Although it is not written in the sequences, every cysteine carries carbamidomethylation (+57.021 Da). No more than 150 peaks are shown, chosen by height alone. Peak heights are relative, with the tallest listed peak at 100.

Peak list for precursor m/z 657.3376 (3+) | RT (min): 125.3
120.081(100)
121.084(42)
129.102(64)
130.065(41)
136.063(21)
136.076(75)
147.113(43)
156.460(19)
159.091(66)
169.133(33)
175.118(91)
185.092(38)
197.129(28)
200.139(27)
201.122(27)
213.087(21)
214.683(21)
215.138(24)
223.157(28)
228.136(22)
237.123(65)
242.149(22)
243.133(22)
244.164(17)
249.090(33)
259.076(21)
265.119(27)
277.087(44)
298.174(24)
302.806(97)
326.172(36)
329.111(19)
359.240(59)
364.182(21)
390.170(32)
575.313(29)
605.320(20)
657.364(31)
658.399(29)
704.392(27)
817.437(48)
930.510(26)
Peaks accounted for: 175.118 is y_1+, 213.087 is b_2-CH4SO+, 249.090 is a_2+, 259.076 is b_2-H2O+, 277.087 is b_2+, 326.172 is b_3-CH4SO+, 359.240 is y_3+, 390.170 is b_3+, 575.313 is y_5+, 817.437 is y_7+, 930.510 is y_8+
Candidate: M[Oxidation]ELQITGHNIELTDALR
Estimated confidence: 90%
Mods: oxidation on M1
Calculated mass: 1968.9939 Da
Bond coverage: 7 of 16
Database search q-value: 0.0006
From protein: Ribosome hibernation promoting factor (PMI3647, B4EXJ7)
Neutral mass: 1968.991 Da

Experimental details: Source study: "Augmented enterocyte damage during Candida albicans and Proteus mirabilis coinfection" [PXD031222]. Species in the dataset: Candida albicans and Proteus mirabilis HI4320. Experimental condition: strain: HI4320; medium: KBM cell culture medium; treatment: none (unconditioned medium); time: 5 h. The digest was prepared with trypsin. Mass spectrometer: Q Exactive HF.